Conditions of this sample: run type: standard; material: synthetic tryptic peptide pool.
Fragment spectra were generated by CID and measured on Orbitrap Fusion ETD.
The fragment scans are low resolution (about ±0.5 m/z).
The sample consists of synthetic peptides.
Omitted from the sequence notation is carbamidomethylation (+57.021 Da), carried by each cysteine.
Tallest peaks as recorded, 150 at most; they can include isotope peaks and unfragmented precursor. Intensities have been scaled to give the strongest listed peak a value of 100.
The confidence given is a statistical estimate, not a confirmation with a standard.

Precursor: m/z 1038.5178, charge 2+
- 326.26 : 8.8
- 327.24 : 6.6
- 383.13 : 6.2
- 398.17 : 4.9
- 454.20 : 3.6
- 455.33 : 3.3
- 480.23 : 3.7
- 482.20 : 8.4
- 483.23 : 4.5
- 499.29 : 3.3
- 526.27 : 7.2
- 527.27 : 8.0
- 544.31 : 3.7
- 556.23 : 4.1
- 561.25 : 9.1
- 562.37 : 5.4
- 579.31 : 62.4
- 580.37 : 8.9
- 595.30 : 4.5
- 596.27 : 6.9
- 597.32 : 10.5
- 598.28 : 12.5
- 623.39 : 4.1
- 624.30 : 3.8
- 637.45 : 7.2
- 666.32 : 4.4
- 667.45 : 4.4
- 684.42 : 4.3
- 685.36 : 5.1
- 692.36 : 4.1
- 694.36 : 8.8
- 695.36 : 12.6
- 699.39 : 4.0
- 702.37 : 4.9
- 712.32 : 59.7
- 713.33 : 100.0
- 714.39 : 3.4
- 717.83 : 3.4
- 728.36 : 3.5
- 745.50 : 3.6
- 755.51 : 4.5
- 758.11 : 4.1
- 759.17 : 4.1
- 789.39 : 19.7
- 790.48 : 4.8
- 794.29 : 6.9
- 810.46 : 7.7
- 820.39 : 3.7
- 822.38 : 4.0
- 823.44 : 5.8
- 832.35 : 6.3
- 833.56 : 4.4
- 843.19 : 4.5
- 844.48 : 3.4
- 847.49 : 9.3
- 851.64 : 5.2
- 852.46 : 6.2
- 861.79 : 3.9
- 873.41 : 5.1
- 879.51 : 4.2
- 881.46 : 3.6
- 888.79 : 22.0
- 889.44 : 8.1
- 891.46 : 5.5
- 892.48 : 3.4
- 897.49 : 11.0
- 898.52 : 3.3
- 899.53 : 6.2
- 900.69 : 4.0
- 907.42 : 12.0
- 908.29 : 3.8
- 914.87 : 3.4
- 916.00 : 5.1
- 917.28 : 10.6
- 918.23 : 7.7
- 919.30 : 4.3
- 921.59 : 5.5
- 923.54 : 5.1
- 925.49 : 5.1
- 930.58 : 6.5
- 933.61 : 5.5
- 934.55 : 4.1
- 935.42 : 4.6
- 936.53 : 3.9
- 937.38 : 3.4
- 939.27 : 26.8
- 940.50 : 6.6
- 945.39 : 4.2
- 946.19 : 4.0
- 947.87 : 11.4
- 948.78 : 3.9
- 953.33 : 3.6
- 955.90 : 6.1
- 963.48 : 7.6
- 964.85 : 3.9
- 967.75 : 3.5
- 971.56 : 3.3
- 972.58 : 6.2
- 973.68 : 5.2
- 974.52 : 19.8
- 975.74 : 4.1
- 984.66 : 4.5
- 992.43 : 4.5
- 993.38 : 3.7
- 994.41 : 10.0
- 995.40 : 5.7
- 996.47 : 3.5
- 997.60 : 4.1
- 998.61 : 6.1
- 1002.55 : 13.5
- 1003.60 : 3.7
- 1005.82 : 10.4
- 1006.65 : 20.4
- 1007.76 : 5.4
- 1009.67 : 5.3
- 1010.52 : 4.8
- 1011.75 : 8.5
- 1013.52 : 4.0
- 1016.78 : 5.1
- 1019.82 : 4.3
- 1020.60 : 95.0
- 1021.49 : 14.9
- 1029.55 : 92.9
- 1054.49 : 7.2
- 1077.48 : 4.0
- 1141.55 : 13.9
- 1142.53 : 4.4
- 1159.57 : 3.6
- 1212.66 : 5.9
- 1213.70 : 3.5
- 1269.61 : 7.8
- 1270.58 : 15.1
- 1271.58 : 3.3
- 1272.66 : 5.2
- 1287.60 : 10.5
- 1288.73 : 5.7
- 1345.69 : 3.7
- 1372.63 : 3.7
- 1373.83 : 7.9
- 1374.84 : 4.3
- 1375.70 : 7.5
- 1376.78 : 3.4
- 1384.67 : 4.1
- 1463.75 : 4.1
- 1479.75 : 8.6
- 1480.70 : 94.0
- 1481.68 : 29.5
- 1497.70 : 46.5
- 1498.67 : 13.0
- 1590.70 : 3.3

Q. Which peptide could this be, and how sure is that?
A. QPIFSQYASHQPLPQATY (prob. 98%)

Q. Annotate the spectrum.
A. 482.20 y4+ | 556.23 b5-NH3+ | 561.25 y5-H2O+ | 579.31 y5+ | 580.37 y5+ isotope | 692.36 y6+ | 789.39 y7+ | 790.48 y7+ isotope | 847.49 b7-NH3+ | 897.49 b16++ | 907.42 a8+ | 935.42 b8+ | 974.52 y17++ | 1029.55 p-H2O++ | 1054.49 y9+ | 1141.55 y10+ | 1159.57 b10+ | 1212.66 y11+ | 1213.70 y11+ isotope | 1269.61 b11-H2O+ | 1270.58 b11-NH3+ | 1271.58 b11-NH3+ isotope | 1287.60 b11+ | 1288.73 b11+ isotope | 1375.70 y12+ | 1376.78 y12+ isotope | 1384.67 b12+ | 1479.75 b13-H2O+ | 1480.70 b13-NH3+ | 1481.68 b13-NH3+ isotope | 1497.70 b13+ | 1498.67 b13+ isotope | 1590.70 y14+

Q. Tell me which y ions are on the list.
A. y4, y5, y6, y7, y9, y10, y11, y12, y14 and y17.

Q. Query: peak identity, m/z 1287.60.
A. The peak at m/z 1287.60 is b11+: the first 11 residues (QPIFSQYASHQ), charge 1+.

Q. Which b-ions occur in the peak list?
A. b8, b10, b11, b12, b13 and b16.